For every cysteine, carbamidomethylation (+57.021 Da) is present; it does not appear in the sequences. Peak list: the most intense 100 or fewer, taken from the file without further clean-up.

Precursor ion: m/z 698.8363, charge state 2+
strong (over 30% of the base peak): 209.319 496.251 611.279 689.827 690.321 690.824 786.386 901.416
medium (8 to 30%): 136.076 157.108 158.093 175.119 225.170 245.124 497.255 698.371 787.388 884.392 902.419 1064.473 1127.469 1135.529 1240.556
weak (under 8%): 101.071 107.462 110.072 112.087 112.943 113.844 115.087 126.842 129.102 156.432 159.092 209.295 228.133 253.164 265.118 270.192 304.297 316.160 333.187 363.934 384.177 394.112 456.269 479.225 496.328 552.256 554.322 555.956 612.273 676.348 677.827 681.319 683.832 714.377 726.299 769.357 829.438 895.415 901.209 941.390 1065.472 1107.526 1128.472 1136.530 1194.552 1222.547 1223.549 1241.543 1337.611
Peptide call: RLWSQDDYASR
How sure: 99%
Not ruled out: nothing close
Modified residues: none | Monoisotopic mass: 1395.6531 Da | Cleavages seen: 9 of 10 | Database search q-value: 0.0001 | Protein match: Eukaryotic translation initiation factor 3 subunit I (TGGT1_289830, A0A125YIM0) | Residues: 140-150
Assigned peaks: 101.071 immonium Q; 112.087 immonium R-NH3; 136.076 immonium Y; 157.108 y1-H2O; 158.093 y1-NH3; 159.092 immonium W; 175.119 y1; 245.124 y2-NH3; 253.164 b2-NH3; 270.192 b2; 316.160 y3-NH3; 333.187 y3; 456.269 b3; 479.225 y4-NH3; 496.251 y4; 497.255 y4 13C; 611.279 y5; 612.273 y10-NH3++; 689.827 p-H2O++; 690.321 p-NH3++; 690.824 p-NH3++ 13C; 726.299 y6; 769.357 b6-NH3; 786.386 b6; 787.388 b6 13C; 884.392 b7-NH3; 901.416 b7; 902.419 b7 13C; 941.390 y8; 1064.473 b8; 1065.472 b8 13C; 1107.526 a9; 1127.469 y9; 1128.472 y9 13C; 1135.529 b9; 1136.530 b9 13C; 1194.552 a10; 1222.547 b10; 1223.549 b10 13C; 1240.556 y10

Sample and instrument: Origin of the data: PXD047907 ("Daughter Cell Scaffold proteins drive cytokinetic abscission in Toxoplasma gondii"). Sampled organism(s): Toxoplasma gondii GT1. The sample: material: tachyzoites. The sample was digested using trypsin. Run on Q Exactive.